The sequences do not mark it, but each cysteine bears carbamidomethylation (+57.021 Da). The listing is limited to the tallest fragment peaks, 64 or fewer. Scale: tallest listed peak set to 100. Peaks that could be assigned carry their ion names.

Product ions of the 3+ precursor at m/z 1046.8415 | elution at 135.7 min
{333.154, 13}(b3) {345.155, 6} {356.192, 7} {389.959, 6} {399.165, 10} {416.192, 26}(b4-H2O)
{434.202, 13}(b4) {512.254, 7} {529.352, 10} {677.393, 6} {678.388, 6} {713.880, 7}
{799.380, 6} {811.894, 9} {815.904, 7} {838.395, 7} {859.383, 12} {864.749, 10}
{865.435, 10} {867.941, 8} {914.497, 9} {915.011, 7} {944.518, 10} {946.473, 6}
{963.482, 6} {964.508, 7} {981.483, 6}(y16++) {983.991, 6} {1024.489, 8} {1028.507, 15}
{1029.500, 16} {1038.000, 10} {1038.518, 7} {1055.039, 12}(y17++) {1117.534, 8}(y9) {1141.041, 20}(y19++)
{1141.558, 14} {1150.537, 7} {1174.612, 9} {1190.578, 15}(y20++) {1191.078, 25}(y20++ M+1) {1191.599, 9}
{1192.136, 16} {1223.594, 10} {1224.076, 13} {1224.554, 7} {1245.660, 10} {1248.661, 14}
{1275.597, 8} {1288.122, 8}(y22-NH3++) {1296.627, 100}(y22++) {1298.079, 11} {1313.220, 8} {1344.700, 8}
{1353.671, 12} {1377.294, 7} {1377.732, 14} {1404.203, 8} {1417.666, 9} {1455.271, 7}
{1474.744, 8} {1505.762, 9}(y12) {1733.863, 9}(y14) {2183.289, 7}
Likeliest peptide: ANFTLPDVGDFLDEVQFIELQREEADK (90%)
Mods: none
Elemental formula: C140H212N34O48
Bonds covered: 10 of 26
Observed mass: 3137.503 Da
Order taken from the database: A1-F3, P6-D7, G9-D10, L12-D13, E14-V15, Q16-I18, E19-K27

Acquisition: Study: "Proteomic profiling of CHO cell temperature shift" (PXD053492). Organism: Cricetulus griseus. Protease used: trypsin. Instrument: Orbitrap Eclipse (fragmentation by HCD).